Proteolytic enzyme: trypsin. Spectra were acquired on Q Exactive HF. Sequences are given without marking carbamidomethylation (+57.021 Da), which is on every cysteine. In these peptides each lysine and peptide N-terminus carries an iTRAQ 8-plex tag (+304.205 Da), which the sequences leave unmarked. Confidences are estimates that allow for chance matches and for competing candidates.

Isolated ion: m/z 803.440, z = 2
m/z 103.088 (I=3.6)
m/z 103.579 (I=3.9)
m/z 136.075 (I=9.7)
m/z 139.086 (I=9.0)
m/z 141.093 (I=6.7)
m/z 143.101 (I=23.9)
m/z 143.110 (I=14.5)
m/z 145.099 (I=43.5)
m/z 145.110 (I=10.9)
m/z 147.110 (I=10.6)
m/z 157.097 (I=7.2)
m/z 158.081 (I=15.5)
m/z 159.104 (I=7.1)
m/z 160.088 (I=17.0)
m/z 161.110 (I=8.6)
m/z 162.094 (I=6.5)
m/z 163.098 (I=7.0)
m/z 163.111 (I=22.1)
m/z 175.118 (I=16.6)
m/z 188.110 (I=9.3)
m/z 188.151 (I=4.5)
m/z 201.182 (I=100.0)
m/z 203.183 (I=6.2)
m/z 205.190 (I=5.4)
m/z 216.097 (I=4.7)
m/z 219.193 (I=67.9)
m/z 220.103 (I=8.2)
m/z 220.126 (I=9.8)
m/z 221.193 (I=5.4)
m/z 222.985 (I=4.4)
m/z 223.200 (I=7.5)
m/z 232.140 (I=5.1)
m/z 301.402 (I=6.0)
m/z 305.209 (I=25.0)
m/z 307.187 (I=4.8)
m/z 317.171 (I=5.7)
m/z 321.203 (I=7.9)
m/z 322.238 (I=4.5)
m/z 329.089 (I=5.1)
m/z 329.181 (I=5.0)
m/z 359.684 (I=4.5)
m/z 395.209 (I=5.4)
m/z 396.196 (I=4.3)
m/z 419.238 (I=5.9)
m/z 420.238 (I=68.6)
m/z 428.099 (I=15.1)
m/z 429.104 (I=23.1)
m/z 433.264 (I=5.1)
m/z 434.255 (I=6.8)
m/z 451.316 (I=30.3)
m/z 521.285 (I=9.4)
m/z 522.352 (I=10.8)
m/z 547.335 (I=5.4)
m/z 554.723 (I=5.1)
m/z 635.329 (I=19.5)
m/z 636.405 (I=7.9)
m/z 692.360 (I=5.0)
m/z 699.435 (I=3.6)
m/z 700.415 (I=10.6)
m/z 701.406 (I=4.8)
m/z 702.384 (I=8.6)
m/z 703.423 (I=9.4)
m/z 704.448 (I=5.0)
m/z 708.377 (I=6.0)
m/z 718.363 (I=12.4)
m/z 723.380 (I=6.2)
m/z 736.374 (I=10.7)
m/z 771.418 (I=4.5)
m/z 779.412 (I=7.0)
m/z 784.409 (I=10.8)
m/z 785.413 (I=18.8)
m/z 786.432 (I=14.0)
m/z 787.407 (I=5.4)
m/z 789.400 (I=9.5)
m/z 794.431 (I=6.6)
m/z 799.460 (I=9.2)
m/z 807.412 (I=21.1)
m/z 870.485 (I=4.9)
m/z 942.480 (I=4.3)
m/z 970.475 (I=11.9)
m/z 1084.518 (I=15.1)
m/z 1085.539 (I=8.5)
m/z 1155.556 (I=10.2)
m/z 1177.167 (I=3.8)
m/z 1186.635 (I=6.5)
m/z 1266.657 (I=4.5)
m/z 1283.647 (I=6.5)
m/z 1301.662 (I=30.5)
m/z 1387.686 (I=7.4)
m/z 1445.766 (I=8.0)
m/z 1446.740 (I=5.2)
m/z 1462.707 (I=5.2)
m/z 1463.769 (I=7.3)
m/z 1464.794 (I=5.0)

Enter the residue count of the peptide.
Residues: 9.

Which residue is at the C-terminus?
Lysine, i.e. K.

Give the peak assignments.
y1 +K at 451.32; y2 +A at 522.35; y4 +YN at 799.46; y8 at 1186.64; b1 +D at 420.24; b2 +T at 521.29; b3 +N at 635.33; b4 +T at 736.37; b5 +A at 807.41; b6 +Y at 970.48; b7 +N at 1084.52; b8 +A at 1155.56; b4-H2O at 718.36; b5-H2O at 789.40; a4 at 708.38; a5 at 779.41; a6 at 942.48; precursor-H2O^2+ at 794.43; immonium Y at 136.08; cleaved tag at 305.21

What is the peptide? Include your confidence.
DTNTAYNAK - confident

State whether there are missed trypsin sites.
Missed sites: 0.

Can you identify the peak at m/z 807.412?
mz=807.412; ion=b5; description=the first 5 residues (DTNTA), charge 1+

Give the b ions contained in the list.
b1, b2, b3, b4, b5, b6, b7 and b8.